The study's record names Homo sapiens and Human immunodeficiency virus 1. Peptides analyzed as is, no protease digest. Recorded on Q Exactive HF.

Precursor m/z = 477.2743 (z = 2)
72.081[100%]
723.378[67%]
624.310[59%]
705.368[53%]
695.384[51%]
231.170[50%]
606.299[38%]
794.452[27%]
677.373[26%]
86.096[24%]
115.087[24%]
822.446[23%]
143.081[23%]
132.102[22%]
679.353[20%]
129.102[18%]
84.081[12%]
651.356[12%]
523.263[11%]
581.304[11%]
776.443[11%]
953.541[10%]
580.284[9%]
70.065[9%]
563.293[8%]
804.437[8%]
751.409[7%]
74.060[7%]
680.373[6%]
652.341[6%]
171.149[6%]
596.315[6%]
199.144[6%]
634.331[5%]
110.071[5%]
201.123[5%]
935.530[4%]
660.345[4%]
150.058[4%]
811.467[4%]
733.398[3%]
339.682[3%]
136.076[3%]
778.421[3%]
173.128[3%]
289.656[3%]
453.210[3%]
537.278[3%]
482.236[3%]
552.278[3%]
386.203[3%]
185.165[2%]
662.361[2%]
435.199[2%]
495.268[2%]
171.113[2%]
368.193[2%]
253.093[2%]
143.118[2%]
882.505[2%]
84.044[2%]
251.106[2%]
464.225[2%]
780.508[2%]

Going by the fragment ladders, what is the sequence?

For precursor m/z 477.2743 and charge 2+: neutral mass 952.534 Da.

Beginning at water plus a proton (19.018), read the y ions from the C-terminus:
y1 132.102: +113.084 = L/I
y2 231.170: +99.068 = V
y 811.467: +580.297 = residues left unassigned
y 882.505: +71.038 = A
Subtract the last y ion from the whole peptide (MH+): 71.04 = A

b fragments, read from the N-terminus, starting with one proton (1.007):
b2 143.081: +142.074 = a mass that would fit A + A
b4 386.203: +243.122 = perhaps D + K, or R + S (order unknown)
b5 523.263: +137.060 = H
b6 624.310: +101.047 = T
b7 723.378: +99.068 = V
b8 822.446: +99.068 = V
From: last b ion; to: whole peptide (MH+ - H2O); difference: 113.08 = L/I

Putting the steps together: AA[243.122 Da]HTVVL. This is not a full sequence. Leu and Ile weigh the same, so both are written L.

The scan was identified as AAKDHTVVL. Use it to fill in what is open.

Gap 243.122 -> KD (243.122)
Peptide mass: 952.534 Da (calculated).

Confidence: very strong
Peaks accounted for: 72.081 [Imm-V], 74.060 [Imm-T], 84.081 [Imm-K-17], 86.096 [Imm-L/I], 110.071 [Imm-H], 115.087 [a(2)], 132.102 [y(1)], 143.081 [b(2)], 171.149 [VV-28 internal], 173.128 [TV-28 internal], 199.144 [VV internal], 201.123 [TV internal], 231.170 [y(2)], 253.093 [DH internal], 368.193 [b(4)-18], 386.203 [b(4)], 453.210 [DHTV internal], 482.236 [KDHT internal], 495.268 [a(5)], 523.263 [b(5)], 596.315 [a(6)], 606.299 [b(6)-18], 624.310 [b(6)], 695.384 [a(7)], 705.368 [b(7)-18], 723.378 [b(7)], 794.452 [a(8)], 804.437 [b(8)-18], 811.467 [y(7)], 822.446 [b(8)], 882.505 [y(8)], 953.541 [parent]